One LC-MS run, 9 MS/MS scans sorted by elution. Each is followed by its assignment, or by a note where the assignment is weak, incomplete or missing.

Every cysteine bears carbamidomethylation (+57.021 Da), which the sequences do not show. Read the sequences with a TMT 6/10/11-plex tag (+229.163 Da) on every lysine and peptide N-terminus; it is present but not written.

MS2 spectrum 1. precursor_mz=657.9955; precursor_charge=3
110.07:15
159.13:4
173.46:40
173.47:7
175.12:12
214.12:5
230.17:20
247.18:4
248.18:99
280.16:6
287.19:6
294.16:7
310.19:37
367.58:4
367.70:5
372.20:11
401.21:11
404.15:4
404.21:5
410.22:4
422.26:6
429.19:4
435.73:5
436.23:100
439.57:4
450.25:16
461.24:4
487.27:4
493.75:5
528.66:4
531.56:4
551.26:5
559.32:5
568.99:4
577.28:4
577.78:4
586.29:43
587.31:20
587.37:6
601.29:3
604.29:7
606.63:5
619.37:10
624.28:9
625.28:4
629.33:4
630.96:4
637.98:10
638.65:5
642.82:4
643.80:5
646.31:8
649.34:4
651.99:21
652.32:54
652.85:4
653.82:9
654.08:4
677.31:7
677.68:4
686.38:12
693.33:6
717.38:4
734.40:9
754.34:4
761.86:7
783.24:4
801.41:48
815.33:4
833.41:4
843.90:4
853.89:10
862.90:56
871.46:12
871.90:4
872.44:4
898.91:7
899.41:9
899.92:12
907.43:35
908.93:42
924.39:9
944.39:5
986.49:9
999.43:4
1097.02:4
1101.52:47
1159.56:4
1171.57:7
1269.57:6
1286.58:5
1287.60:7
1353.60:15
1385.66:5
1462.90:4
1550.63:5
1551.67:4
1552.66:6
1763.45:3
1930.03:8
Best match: unknown

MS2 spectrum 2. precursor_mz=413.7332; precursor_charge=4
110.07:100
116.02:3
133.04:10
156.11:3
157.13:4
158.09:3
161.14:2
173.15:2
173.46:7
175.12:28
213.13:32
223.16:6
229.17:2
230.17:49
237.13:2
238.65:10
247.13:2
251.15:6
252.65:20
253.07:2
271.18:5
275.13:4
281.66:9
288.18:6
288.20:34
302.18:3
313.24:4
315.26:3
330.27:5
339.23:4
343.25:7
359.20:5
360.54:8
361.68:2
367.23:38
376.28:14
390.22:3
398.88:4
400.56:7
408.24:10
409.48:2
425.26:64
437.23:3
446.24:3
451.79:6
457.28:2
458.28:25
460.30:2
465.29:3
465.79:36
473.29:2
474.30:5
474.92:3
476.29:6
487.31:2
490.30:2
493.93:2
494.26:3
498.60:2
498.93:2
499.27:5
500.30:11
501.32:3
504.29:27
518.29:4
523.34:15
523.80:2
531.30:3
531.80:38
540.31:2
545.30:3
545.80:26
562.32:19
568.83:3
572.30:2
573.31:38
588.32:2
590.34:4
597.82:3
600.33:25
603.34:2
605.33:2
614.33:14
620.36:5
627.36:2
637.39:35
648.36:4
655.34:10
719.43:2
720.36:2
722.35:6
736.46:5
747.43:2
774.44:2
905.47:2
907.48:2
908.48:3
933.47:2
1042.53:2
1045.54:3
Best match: IDDKCHHLR
Estimated confidence: very high, 99%
Calculated monoisotopic mass: 1650.9030 Da
Protein: Tektin-3 (TEKT3, Q9BXF9)
Taxon: Homo sapiens
Residues whose order the peaks leave open: none
Assignments: {"y1+ +R": 175.12, "y2+ +L": 288.20, "y3+ +H": 425.26, "y3++": 213.13, "y4+ +H": 562.32, "y4++": 281.66, "y5+ +C": 722.35, "y5++": 361.68, "y6++ +K": 540.31, "y6+++": 360.54, "y7++ +D": 597.82, "y7+++": 398.88, "y8++ +D": 655.34, "y8+++": 437.23, "b1+ +I": 343.25, "b2+ +D": 458.28, "b3+ +D": 573.31, "b4++ +K": 465.79, "b5++ +C": 545.80, "b6++ +H": 614.33, "y1-NH3+": 158.09, "y2-NH3+": 271.18, "y3-NH3+": 408.24, "y4-NH3+": 545.30, "b6-H2O++": 605.33, "a1+": 315.26, "precursor-NH3++++": 409.48, "HL-CO internal": 223.16, "HH-CO internal": 247.13, "HL internal": 251.15, "HH internal": 275.13, "DK internal": 473.29, "KC-CO internal": 490.30, "KC internal": 518.29, "DDK internal": 588.32, "Imm-H": 110.07, "Imm-C(cam)": 133.04, "intact tag": 230.17}

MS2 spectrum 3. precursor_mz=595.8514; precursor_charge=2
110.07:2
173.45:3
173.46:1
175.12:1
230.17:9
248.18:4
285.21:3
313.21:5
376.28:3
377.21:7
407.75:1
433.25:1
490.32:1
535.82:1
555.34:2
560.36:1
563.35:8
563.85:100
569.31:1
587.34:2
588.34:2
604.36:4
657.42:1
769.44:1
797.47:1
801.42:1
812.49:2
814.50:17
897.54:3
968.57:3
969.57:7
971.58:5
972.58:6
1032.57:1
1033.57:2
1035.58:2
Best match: no reliable match

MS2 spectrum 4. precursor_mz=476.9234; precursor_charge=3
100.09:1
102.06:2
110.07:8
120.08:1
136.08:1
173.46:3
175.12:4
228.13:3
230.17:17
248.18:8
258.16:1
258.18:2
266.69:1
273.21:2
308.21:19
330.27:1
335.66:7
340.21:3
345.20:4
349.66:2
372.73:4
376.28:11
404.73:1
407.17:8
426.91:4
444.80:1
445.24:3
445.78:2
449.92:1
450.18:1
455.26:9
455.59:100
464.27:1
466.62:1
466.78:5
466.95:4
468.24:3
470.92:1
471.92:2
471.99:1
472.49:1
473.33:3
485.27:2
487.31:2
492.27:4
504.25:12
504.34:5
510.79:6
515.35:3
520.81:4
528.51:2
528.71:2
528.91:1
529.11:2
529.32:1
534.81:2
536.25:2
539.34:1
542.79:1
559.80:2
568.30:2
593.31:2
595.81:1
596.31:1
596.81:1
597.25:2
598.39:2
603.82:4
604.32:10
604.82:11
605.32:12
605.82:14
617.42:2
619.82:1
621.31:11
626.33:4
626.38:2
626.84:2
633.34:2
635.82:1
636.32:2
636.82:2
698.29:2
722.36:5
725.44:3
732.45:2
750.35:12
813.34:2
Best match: DFEEM(ox)RK
Estimated confidence: high, 85%
Calculated monoisotopic mass: 1427.7484 Da
Protein: Cytochrome c oxidase subunit 6C (COX6C, P09669)
Taxon: Homo sapiens
Residues whose order the peaks leave open: none
Assignments: {"y1+ +K": 376.28, "y2++ +R": 266.69, "y3++ +M(ox)": 340.21, "y4++ +E": 404.73, "y6++ +FE": 542.79, "b1+ +D": 345.20, "b2+ +F": 492.27, "b3+ +E": 621.31, "b4+ +E": 750.35, "y2-NH3+": 515.35, "y2-NH3++": 258.18, "y3-CH4SO++": 308.21, "y4-CH4SO++": 372.73, "y6-CH4SO++": 510.79, "a2+": 464.27, "a3+": 593.31, "a4+": 722.36, "precursor-CH4SO+++": 455.59, "precursor-H2O+++": 470.92, "Imm-E": 102.06, "Imm-F": 120.08, "intact tag": 230.17}

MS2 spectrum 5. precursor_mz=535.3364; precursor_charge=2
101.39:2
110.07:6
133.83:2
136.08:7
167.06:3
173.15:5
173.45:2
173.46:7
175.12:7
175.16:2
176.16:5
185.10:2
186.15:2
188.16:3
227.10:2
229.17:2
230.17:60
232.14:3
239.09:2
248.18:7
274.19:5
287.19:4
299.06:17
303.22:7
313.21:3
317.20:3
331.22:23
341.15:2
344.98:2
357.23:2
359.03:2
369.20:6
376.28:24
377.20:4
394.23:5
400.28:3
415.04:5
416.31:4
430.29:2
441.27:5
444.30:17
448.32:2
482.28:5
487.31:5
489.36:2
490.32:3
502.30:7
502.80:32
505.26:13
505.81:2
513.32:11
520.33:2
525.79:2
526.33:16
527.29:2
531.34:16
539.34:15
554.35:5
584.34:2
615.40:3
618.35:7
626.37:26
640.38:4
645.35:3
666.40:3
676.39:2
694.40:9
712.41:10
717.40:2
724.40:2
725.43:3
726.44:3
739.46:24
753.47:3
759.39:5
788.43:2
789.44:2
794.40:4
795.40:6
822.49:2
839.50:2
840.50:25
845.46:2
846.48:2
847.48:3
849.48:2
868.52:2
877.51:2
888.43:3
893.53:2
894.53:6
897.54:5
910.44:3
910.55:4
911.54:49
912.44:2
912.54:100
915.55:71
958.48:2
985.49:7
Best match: GLPEIRR
Estimated confidence: very low, 35%
Assignments: {"y1+ +R": 175.12, "y2+ +R": 331.22, "y3+ +I": 444.30, "b1+ +G": 287.19, "b2+ +L": 400.28, "b4+ +PE": 626.37, "b5+ +I": 739.46, "y2-H2O+": 313.21, "precursor-H2O++": 526.33, "intact tag": 230.17}

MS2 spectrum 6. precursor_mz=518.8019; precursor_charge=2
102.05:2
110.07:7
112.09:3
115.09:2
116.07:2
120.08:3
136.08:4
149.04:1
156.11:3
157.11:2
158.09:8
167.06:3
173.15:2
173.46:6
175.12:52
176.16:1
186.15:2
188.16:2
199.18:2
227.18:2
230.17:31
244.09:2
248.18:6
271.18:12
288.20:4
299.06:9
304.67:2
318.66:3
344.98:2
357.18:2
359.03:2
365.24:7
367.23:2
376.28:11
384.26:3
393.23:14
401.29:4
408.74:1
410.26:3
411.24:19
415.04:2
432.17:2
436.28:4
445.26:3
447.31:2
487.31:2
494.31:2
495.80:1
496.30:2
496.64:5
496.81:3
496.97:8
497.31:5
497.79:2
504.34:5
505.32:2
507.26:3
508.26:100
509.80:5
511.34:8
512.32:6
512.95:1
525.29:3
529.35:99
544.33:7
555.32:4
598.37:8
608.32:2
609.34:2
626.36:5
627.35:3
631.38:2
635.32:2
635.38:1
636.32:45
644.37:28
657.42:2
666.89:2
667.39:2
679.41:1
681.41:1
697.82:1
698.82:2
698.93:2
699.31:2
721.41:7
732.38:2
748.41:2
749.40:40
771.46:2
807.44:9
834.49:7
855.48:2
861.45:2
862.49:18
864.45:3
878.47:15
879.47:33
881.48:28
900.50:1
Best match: DGSFLIR
Estimated confidence: low, 40%
Assignments: {"y1+ +R": 175.12, "y2+ +I": 288.20, "y3+ +L": 401.29, "b4+": 636.32, "b5+ +L": 749.40, "b6+ +I": 862.49, "y1-H2O+": 157.11, "y1-NH3+": 158.09, "y2-NH3+": 271.18, "y3-NH3+": 384.26, "a4+": 608.32, "a5+": 721.41, "a6+": 834.49, "precursor-H2O++": 509.80, "Imm-R-NH3": 112.09, "Imm-F": 120.08, "intact tag": 230.17}

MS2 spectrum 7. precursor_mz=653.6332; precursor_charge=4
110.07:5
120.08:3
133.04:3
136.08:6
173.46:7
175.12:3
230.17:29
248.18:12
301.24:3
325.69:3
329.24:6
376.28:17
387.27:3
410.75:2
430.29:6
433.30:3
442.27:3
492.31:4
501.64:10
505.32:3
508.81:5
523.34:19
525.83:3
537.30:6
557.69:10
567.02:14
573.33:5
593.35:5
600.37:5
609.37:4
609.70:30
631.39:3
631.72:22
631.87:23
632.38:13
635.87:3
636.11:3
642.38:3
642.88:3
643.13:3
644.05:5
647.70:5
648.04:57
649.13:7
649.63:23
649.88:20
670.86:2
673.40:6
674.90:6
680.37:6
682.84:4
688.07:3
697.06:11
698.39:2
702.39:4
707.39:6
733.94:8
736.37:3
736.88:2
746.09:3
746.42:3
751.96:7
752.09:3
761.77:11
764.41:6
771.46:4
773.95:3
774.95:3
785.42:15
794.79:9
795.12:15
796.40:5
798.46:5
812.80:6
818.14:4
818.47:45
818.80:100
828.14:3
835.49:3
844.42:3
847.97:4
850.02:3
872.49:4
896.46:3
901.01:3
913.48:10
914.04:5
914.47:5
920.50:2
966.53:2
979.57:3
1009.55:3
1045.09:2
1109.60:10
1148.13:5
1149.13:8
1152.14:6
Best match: VSKNEEKPVQMMFK
Estimated confidence: very high, 99%
Calculated monoisotopic mass: 2610.5049 Da
Protein: Serpin B6 (SERPINB6, P35237)
Taxon: Homo sapiens
Residues whose order the peaks leave open: S2-K3, N4-E5, P8-V9
Assignments: {"y1+ +K": 376.28, "y2+ +F": 523.34, "y4+ +MM": 785.42, "y5+ +Q": 913.48, "y7+ +PV": 1109.60, "y8++ +K": 733.94, "y9++ +E": 798.46, "y13+++": 761.77, "b1+ +V": 329.24, "b3++ +SK": 387.27, "b5++ +NE": 508.81, "b6++ +E": 573.33, "b7++ +K": 751.96, "b7+++": 501.64, "b9++ +PV": 850.02, "b9+++": 567.02, "b10++ +Q": 914.04, "b10+++": 609.70, "b11++ +M": 979.57, "b12++ +M": 1045.09, "b12+++": 697.06, "b13+++ +F": 746.09, "y5-NH3+": 896.46, "a1+": 301.24, "precursor-H2O++++": 649.13, "Imm-F": 120.08, "intact tag": 230.17}

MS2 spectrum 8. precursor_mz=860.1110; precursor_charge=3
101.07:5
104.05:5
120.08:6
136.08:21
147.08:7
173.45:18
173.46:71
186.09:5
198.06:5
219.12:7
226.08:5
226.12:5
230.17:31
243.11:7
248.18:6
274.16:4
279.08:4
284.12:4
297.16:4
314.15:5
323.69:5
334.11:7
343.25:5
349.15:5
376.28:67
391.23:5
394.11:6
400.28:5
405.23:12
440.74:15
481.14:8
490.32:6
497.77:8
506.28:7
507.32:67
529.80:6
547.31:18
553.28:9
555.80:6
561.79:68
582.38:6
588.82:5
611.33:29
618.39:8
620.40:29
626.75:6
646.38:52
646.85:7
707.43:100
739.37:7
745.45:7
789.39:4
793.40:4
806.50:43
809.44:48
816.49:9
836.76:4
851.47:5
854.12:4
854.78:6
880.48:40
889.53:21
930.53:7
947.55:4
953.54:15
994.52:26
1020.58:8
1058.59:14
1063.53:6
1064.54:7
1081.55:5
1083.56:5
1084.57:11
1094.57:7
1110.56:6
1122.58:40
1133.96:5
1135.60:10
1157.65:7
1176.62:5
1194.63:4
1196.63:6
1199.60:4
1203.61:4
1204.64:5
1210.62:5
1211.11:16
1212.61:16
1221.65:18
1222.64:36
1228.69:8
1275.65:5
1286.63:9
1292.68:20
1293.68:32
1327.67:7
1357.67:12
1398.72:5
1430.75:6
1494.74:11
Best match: GLM(ox)VYANQVASDMM(ox)VSLMK
Estimated confidence: high, 95%
Calculated monoisotopic mass: 2577.3081 Da
Protein: A-kinase anchor protein 4 (AKAP4, Q5JQC9)
Taxon: Homo sapiens
Residues whose order the peaks leave open: G1-L2
Assignments: {"y1+ +K": 376.28, "y2+ +M": 507.32, "y3+ +L": 620.40, "y4+ +S": 707.43, "y5+ +V": 806.50, "y6+ +M(ox)": 953.54, "y7+ +M": 1084.57, "y8+ +D": 1199.60, "y9+ +S": 1286.63, "y10+ +A": 1357.67, "b2+ +GL": 400.28, "b3+ +M(ox)": 547.31, "b4+ +V": 646.38, "b5+ +Y": 809.44, "b6+ +A": 880.48, "b7+ +N": 994.52, "b8+ +Q": 1122.58, "b9+ +V": 1221.65, "b10+ +A": 1292.68, "b12+ +SD": 1494.74, "y6-CH4SO+": 889.53, "y7-CH4SO+": 1020.58, "y8-CH4SO+": 1135.60, "y9-CH4SO+": 1222.64, "y10-CH4SO+": 1293.68, "b4-CH4SO+": 582.38, "b5-CH4SO+": 745.45, "b6-CH4SO+": 816.49, "b7-CH4SO+": 930.53, "b8-CH4SO+": 1058.59, "b9-CH4SO+": 1157.65, "b10-CH4SO+": 1228.69, "b10-NH3+": 1275.65, "b12-CH4SO+": 1430.75, "a4+": 618.39, "AN internal": 186.09, "NQ internal": 243.11, "MM(ox) internal": 279.08, "ANQ internal": 314.15, "SDM internal": 334.11, "YAN internal": 349.15, "DMM(ox) internal": 394.11, "SDMM(ox) internal": 481.14, "Imm-Q": 101.07, "Imm-M": 104.05, "Imm-Y": 136.08, "intact tag": 230.17}

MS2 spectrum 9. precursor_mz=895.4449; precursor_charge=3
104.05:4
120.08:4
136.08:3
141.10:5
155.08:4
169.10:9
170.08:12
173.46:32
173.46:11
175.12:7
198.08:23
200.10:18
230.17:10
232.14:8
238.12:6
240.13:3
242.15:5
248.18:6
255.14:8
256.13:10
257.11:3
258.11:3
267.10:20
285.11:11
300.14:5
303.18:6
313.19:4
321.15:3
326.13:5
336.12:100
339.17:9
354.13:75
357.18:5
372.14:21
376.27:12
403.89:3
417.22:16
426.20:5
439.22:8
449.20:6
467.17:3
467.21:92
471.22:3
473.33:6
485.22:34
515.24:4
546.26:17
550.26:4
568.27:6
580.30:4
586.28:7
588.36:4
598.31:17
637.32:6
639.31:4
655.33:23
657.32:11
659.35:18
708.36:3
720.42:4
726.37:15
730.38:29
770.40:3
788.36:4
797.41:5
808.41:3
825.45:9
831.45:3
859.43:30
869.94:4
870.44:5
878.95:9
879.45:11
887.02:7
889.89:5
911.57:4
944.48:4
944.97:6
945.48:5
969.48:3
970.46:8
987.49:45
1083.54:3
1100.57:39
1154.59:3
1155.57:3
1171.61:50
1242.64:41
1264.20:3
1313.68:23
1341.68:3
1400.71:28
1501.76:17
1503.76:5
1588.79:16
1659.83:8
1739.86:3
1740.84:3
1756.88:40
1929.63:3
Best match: unassigned

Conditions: The sample is from Homo sapiens. Conditions of this sample: material: sperm from semen; clinical group: normal. The sample was digested using trypsin. Spectra were acquired by HCD fragmentation; the instrument was Orbitrap Fusion.